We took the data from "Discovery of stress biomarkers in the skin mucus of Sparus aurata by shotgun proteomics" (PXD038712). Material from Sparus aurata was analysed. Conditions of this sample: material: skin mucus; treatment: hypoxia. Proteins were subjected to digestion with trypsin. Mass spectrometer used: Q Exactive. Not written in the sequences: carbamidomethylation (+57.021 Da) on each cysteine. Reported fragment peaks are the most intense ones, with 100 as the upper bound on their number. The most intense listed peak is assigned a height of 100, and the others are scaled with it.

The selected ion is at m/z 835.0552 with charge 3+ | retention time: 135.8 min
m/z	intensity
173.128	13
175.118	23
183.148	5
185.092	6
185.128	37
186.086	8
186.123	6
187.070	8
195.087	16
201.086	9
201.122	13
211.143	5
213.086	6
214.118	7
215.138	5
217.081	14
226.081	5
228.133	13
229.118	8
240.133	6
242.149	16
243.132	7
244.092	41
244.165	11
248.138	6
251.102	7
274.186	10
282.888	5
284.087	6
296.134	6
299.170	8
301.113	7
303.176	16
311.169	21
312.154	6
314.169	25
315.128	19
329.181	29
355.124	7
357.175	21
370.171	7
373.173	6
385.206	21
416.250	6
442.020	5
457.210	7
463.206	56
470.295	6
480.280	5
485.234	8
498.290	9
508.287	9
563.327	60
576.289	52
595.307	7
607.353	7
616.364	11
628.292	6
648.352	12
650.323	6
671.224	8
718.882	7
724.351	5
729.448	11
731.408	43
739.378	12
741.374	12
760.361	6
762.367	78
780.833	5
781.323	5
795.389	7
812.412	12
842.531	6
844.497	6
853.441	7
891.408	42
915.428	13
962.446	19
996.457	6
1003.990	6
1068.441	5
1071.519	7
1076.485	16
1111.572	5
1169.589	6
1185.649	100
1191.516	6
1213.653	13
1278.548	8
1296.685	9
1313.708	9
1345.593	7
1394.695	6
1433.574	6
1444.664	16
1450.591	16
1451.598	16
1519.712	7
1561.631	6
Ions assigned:
y1: 175.118
b2: 185.128
int ALN: 299.170
int QGD: 301.113
y2: 303.176
b3: 314.169
int NEA: 315.128
int LNE: 357.175
y5-NH3(2+): 373.173
b4: 385.206
y3: 463.206
a5: 470.295
b5-H2O: 480.280
b5: 498.290
y4: 576.289
b6-NH3: 595.307
b7-NH3: 724.351
b7: 741.374
y5: 762.367
y13-NH3(2+): 781.323
b8-NH3: 795.389
b8: 812.412
y6: 891.408
y7: 962.446
y8: 1076.485
y9: 1191.516
y10: 1278.548
y12-NH3: 1433.574
y12: 1450.591
y12+i: 1451.598
y13-NH3: 1561.631
First choice: ALEALNEALQGDSDNAEWLCQR
Conf.: secure, 99%
Other possibilities: none
Elemental formula: C104H163N31O39S | Theoretical neutral mass: 2502.1445 Da | Precursor mass error: -0.3 ppm | Explained intensity: 42% | Bond coverage: 17 of 21 | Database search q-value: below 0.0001 | From protein: SGT1 homolog, MIS12 kinetochore complex assembly cochaperone (SUGT1, A0A671WQ40) | Location: 19-40 | Taxon: Sparus aurata | Precursor neutral mass: 2502.144 Da | Residues the ladder does not order: A1-L2, N6-E7, L9-Q10, G11-D12